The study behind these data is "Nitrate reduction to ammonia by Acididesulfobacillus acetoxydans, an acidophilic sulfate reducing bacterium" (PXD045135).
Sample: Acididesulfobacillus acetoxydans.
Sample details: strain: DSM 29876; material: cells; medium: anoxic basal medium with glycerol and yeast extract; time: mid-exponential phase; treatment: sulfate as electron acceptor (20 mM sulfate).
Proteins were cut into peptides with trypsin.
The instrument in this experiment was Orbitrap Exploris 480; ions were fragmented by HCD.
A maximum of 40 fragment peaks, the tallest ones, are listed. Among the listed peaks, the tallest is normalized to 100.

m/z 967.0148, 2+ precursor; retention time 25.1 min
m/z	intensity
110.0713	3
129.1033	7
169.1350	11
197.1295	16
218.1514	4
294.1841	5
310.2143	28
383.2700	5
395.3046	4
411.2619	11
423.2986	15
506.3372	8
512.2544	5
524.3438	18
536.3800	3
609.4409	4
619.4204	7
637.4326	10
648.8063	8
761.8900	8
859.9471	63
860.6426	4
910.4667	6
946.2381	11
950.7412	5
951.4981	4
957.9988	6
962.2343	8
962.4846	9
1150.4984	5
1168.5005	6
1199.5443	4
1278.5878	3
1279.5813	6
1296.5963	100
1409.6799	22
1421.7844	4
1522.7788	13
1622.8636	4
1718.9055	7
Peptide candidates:
- LTPVLLPESERADYMAK, very strong
PTMs: none
Formula: C86H141N21O27S
Mass error: +6.4 ppm
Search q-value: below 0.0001
Source protein: Sulfate adenylyltransferase (sat, A0A8S0WL52)
Protein's organism: Acididesulfobacillus acetoxydans
Measured neutral mass: 1932.015 Da
Fragment ions:
y11: 1296.60
y15^2+: 859.95
PVL internal: 310.21
y12: 1409.68
b5: 524.34
b2-18: 197.13
PVLL internal: 423.30
y13: 1522.78
b4: 411.26
b6: 637.43
y13^2+: 761.89
y11^2+: 648.81
b5-18: 506.34
b6-18: 619.42
y1-18: 129.10
y15: 1718.91
precursor-18^2+: 958.00
y16^2+: 910.47
y11-17: 1279.58
y4: 512.25
a4: 383.27
b3-18: 294.18
a6: 609.44
y2: 218.15
b13: 1421.78
y10: 1199.54
y11-18: 1278.59